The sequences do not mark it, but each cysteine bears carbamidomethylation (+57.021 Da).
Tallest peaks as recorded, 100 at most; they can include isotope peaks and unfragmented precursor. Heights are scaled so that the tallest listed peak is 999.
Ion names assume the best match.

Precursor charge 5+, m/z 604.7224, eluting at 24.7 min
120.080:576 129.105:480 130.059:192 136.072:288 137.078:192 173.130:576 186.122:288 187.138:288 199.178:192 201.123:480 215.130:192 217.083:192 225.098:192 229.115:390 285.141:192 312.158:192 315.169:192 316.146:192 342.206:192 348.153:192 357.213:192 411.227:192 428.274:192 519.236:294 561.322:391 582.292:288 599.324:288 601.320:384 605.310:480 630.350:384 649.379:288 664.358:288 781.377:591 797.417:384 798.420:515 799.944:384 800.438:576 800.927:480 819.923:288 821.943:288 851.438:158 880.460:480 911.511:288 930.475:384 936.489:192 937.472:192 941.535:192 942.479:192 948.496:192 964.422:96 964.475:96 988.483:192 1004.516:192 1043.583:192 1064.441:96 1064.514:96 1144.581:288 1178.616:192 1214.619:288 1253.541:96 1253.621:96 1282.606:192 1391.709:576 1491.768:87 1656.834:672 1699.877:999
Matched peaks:
- 599.324: y5
- 797.417: y7
- 936.489: y19 2+
- 201.123: b2
- 316.146: b3
- 800.927: b16 2+
- 582.292: y5-NH3
- 411.227: b4-H2O
- 173.130: a2
- 601.320: parent-NH3 5+
- 136.072: imm. Y
Assignment: VTDLSLYDLKGAPGVAADVSHIPTHSTVR
Chance of being right: 60%
Alternatives: none close
Observed mass: 3018.576 Da

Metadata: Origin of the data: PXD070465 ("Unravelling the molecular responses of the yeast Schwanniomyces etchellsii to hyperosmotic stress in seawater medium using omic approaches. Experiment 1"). The protease used was trypsin. Instrument = TripleTOF 6600+.